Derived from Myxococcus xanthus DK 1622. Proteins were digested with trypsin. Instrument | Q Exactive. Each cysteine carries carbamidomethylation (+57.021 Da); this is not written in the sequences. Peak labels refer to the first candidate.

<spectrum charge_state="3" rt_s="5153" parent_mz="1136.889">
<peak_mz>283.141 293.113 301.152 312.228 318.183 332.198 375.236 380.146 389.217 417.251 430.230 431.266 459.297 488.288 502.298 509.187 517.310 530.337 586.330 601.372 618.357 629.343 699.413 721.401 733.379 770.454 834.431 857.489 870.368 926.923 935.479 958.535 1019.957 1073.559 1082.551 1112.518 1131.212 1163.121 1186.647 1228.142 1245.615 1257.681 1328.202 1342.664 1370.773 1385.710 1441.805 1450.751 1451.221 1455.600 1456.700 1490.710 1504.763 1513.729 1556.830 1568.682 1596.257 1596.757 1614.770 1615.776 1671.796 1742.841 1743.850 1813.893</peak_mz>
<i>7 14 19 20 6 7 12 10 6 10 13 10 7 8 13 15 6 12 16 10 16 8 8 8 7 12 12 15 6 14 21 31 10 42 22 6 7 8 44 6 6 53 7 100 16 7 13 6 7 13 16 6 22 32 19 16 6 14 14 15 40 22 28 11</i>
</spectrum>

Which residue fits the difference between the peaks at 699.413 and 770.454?
The gap equals 71.041 and corresponds to alanine (A), which has a residue mass of 71.037.

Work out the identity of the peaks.
y4 430.230
y5 +R 586.330
y6 +I 699.413
y7 +A 770.454
y8 +S 857.489
y9 +T 958.535
y10 +D 1073.559
y11 +L 1186.647
y12 +A 1257.681
y12^2 629.343
y13 +L 1370.773
y14 +A 1441.805
y14^2 721.401
y15 +D 1556.830
y22^2 1163.121
y27^2 1450.751
b3 +SEY 380.146
b4 +E 509.187
b12 1455.600
b13 +I 1568.682
b15^2 +GN 870.368
b16^2 +I 926.923
b18^2 +DA 1019.957
b29^2 1596.257
parent-17^3 1131.212
internal EY 293.113
b29^2+i 1596.757

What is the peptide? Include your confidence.
SEYEMDSLEKDQIGNIDALALDTSAIRPDAK, probability 99%
Likely interfering peptide: VVIFAAGTGNPYFTTDTAASLR [z=2] - b3 312.228, y3 375.236, b4 459.297, y5 517.310, b5 530.337, b6 601.372, y6 618.357, y8 834.431, y9 935.479, y10 1082.551, y11 1245.615, y12 1342.664, y13 1456.700, y14 1513.729, y15 1614.770, y16 1671.796, y17 1742.841